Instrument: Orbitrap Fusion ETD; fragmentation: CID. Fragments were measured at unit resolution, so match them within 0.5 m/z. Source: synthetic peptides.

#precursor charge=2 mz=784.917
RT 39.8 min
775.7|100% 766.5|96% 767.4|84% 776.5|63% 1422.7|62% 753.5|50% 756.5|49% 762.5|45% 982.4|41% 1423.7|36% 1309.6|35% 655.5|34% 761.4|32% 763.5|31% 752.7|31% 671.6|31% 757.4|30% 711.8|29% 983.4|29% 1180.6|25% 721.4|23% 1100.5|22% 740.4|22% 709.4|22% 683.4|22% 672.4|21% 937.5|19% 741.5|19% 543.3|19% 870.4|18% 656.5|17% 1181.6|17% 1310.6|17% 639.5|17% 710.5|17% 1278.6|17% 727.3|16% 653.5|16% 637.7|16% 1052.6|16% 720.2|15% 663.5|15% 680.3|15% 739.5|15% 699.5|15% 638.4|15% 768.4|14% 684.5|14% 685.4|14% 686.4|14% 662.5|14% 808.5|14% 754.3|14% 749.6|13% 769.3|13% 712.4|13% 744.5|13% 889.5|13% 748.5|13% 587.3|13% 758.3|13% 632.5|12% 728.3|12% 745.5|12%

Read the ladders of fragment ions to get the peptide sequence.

Taking the precursor at m/z 784.917 with its charge of 2+, we get a neutral mass of 1567.819 Da.

y-ion ladder, read starting at the C-terminus, from H2O plus a proton (19.018):
y? 680.3: +661.3 = a gap (residues unknown)
y? 808.5: +128.2 = K/Q
y? 937.5: +129.0 = E
y? 1100.5: +163.0 = Y
MH+ exceeds the last y ion by 468.3, corresponding to a gap (residues unknown)

Reading from the N-terminal end, the b series starts at a proton (1.007):
b? 761.4: +760.4 = a gap (residues unknown)
b? 889.5: +128.1 = K/Q
b? 1052.6: +163.1 = Y
b? 1180.6: +128.0 = K/Q
b? 1309.6: +129.0 = E
b? 1422.7: +113.1 = L/I
The whole peptide (MH+ - H2O) lies 128.1 above the last b ion, matching K/Q

Putting the steps together: (468.3 Da)YE(K/Q)Y(K/Q)EL(K/Q). This is not a full sequence. L = Leu or Ile.

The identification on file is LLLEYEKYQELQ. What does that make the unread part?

468.3 = LLLE (calculated 468.295)
Its calculated mass is 1567.813 Da, and the precursor gives 1567.819.

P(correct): 0.99
What each peak is:
y5	680.3
y6	808.5
y7	937.5
y8	1100.5
b6	761.4
b7	889.5
b8	1052.6
b9	1180.6
b10	1309.6
b10²⁺	655.5
b11	1422.7
precursor-H2O²⁺	775.7
b9 M+1	1181.6
b10 M+1	1310.6
b11 M+1	1423.7